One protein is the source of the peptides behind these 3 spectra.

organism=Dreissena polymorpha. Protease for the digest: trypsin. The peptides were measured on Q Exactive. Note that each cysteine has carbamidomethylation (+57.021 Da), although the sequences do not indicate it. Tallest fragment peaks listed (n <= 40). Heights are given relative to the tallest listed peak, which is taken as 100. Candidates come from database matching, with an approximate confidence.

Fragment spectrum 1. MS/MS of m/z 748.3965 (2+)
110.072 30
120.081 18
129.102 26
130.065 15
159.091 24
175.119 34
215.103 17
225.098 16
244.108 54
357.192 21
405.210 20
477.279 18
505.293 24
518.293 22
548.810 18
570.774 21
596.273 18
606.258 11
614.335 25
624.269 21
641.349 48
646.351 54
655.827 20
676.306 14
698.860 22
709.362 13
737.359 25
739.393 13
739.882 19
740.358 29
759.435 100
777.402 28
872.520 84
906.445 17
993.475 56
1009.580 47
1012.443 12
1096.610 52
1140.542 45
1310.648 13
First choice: VDGQSHLIQLTER
Confidence: 99%
Marked peaks: 110.07 immonium H, 175.12 y1, 215.10 b2, 225.10 internal-SH, 405.21 y3, 505.29 y8++, 518.29 y4, 548.81 y9++, 606.26 b6-H2O, 624.27 b6, 641.35 y11++, 646.35 y5, 698.86 y12++, 709.36 a7, 737.36 b7, 739.39 precursor-H2O++, 739.88 precursor-NH3++, 759.44 y6, 872.52 y7, 1009.58 y8, 1096.61 y9
Likely also present: WGLFSEYHSSRK (2+), giving 244.11 b2, 357.19 b3, 477.28 y4, 614.34 y5, 777.40 y6, 906.45 y7, 993.48 y8, 1140.54 y9, 1310.65 y11

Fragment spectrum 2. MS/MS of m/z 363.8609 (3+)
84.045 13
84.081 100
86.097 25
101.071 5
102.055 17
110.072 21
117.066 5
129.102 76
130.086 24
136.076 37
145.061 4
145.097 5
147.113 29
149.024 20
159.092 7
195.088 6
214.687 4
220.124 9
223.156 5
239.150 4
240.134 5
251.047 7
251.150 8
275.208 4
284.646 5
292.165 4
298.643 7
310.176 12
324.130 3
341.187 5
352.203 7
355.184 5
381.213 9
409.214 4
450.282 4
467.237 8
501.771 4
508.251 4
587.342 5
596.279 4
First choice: SGKGHELAYK
Confidence: 99%
Marked peaks: 84.05 immonium E-H2O, 84.08 immonium K-NH3, 86.10 immonium L/I, 102.06 immonium E, 110.07 immonium H, 117.07 a2, 129.10 y1-H2O, 130.09 y1-NH3, 136.08 immonium Y, 145.06 b2, 147.11 y1, 292.17 y2-H2O, 298.64 b6++, 310.18 y2, 324.13 internal-GHE, 355.18 b7++, 381.21 y3, 409.21 y7++, 467.24 b5, 501.77 y9++, 596.28 b6

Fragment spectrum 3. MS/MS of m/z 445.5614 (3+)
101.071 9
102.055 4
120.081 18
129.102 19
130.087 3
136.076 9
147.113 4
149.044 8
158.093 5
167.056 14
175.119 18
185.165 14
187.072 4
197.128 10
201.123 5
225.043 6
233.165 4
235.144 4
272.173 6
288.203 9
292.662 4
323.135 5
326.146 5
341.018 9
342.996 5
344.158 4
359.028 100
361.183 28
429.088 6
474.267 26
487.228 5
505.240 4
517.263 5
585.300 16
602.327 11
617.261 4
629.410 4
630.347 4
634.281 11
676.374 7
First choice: DNKFEVQIGER
Confidence: 99%
Marked peaks: 101.07 immonium Q, 102.06 immonium E, 120.08 immonium F, 158.09 y1-NH3, 175.12 y1, 292.66 y5-H2O++, 344.16 y3-NH3, 361.18 y3, 474.27 y4, 487.23 b4-H2O, 505.24 b4, 585.30 y5-NH3, 602.33 y5, 617.26 b5-NH3, 634.28 b5

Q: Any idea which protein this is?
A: Propionyl-CoA carboxylase alpha chain, mitochondrial (DPMN_138067, A0A9D4JEA1).

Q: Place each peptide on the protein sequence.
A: SGKGHELAYK (347-356), DNKFEVQIGER (549-559), VDGQSHLIQLTER (578-590).

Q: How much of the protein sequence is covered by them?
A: The coverage comes to 34 of 699 residues, or 5%.